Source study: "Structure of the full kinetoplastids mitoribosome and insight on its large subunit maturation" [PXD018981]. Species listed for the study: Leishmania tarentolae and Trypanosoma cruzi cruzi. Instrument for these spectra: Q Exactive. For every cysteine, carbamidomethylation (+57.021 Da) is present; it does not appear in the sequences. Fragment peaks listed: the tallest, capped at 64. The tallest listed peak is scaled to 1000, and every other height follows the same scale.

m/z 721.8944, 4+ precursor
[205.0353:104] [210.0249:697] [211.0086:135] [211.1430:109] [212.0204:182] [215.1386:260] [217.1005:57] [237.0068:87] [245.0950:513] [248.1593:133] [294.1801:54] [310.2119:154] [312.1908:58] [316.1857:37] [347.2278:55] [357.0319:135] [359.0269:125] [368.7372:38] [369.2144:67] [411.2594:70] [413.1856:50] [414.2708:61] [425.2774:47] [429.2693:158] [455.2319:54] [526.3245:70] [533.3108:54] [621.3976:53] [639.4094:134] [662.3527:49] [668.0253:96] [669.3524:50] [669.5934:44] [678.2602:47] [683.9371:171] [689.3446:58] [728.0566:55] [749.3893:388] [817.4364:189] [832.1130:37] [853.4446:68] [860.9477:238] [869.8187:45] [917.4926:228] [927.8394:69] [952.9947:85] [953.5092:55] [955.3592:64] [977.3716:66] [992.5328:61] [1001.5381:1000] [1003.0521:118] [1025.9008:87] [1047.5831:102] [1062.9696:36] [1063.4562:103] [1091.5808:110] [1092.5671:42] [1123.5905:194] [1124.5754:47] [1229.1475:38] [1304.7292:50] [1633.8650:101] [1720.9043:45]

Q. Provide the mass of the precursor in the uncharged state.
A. With 1.00728 as the proton mass, (m/z − 1.00728) × 4 = 2883.548 Da.

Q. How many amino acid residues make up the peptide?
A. Residue count: 26.

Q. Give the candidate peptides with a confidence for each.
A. LTITPIPM[Oxidation]PALSPTMEKGKISEWVTK
Reliability: 0.99

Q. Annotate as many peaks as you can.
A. y18++ 1001.5381, int PM[Oxidation] 245.0950, y6 749.3893, b2 215.1386, y15++ 860.9477, y16++ 917.4926, y20++ 1123.5905, y14++ 817.4364, b4 429.2693, b3-H2O 310.2119, b6 639.4094, y2 248.1593, b19-H2O++ 1003.0521, y20-CH4SO++ 1091.5808, int PI 211.1430, y9 1047.5831, y14 1633.8650, y18+++ 668.0253, y17++ 952.9947, b5 526.3245, b4-H2O 411.2594, int PALS 369.2144, y18-H2O++ 992.5328, int ITP 312.1908, int PM[Oxidation]-CO 217.1005, y17++ M+1 953.5092, y3 347.2278, int ITP-H2O 294.1801, int PIPM[Oxidation] 455.2319, y4 533.3108, b6-H2O 621.3976, int PM[Oxidation]PA 413.1856, y11 1304.7292, y5 662.3527, int ITPI 425.2774, y15 1720.9043, int TIT 316.1857

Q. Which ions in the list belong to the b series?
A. b2, b4, b5 and b6.

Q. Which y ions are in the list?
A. y2, y3, y4, y5, y6, y9, y11, y14, y15, y16, y17, y18 and y20.

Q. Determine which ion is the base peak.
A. The ion y18++ accounts for m/z 1001.5381: the last 18 residues (PALSPTMEKGKISEWVTK), charge 2+.